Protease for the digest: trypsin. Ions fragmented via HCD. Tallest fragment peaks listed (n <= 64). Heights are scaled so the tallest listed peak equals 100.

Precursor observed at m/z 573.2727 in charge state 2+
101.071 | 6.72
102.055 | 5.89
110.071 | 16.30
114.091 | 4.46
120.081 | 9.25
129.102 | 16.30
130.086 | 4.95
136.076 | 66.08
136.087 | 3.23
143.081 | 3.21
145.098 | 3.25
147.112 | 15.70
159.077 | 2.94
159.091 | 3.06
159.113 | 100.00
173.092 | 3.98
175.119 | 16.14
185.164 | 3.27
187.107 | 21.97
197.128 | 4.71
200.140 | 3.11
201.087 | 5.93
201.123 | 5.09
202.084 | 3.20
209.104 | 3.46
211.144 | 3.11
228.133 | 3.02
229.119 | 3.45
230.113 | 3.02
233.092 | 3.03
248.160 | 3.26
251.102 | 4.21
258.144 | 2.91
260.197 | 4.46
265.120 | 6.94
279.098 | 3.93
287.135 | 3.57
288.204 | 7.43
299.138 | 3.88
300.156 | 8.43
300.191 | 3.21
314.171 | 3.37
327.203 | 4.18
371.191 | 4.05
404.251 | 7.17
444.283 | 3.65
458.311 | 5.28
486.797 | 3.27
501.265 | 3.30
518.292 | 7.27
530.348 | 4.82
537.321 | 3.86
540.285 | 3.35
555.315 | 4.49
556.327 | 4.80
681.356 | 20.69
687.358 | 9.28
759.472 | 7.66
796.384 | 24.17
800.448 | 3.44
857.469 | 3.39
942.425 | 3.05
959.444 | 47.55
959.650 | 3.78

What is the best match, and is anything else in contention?
SVYDYNGSLK
Assignment confidence: high

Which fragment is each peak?
ion	m/z
y1-H2O+	129.102
y1-NH3+	130.086
Imm-Y	136.076
y1+	147.112
a2+	159.113
b2+	187.107
internal SL	201.123
internal YD-CO	251.102
internal GSL	258.144
y2+	260.197
internal YD	279.098
y4+	404.251
y5-NH3+	501.265
y5+	518.292
y6+	681.356
y7+	796.384
y8-NH3+	942.425
y8+	959.444